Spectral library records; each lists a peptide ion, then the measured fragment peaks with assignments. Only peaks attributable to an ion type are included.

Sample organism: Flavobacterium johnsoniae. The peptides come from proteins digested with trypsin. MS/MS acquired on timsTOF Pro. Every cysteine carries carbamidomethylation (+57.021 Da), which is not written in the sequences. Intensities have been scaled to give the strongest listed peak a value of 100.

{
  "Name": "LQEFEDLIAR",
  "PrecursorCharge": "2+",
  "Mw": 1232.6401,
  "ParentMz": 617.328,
  "ms2": [[863.460, 100, "y7"], [992.498, 78, "y8"], [716.391, 28, "y6"], [242.149, 16, "b2"], [551.782, 13, "y9-H2O^2+"], [587.346, 11, "y5"], [246.159, 11, "y2"], [432.229, 9, "y7^2+"], [472.321, 8, "y4"], [974.492, 7, "y8-H2O"], [560.788, 7, "y9^2+"], [359.238, 7, "y3"], [762.340, 6, "b6"], [405.177, 6, "QEF internal"], [975.466, 5, "y8-NH3"], [518.262, 5, "b4"], [371.193, 5, "b3"], [1120.555, 4, "y9"]]
}
Est. probability: 99%